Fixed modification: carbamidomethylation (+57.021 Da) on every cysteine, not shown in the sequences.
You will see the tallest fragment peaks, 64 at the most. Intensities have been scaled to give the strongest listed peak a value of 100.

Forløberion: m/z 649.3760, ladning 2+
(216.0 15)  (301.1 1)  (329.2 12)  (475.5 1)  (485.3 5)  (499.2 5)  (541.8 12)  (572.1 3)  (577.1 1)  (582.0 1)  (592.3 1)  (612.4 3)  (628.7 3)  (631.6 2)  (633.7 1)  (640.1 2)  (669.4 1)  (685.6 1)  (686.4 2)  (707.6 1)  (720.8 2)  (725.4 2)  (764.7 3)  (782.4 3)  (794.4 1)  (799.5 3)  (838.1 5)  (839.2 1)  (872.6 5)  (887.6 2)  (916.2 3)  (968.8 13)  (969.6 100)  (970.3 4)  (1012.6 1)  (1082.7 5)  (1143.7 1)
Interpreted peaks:
- 499.2: y4
- 612.4: y5 +I
- 872.6: y7 +FL
- 969.6: y8 +P
- 485.3: y8++
- 1082.7: y9 +I
- 541.8: y9++
- 216.0: b2 +TN
- 329.2: b3 +I
- 686.4: b6 +PFL
- 799.5: b7 +I
- 1012.6: b9 +NV
- 669.4: b6-NH3
- 782.4: b7-NH3
ID: TNIPFLINVMK(+8.01), 0.99
Mods: a heavy SILAC label on K11
Matched intensity: 75%
Cleavages seen: 6 of 10
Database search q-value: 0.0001
Source protein: Pyruvate carboxylase (pycA, A0A0H3JRU9)
Taxon: Staphylococcus aureus
Observed mass: 1296.737 Da
Order not fixed by the main ion series: T1-N2, F5-L6, N8-V9, M10-K11

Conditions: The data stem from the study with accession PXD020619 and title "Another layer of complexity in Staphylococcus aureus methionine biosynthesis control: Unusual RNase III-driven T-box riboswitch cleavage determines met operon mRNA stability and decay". Species of origin: Staphylococcus aureus subsp. aureus str. Newman. Digestion of the proteins employed trypsin. Fragmentation technique: CID. MS2 resolution: low (0.5 m/z tolerance).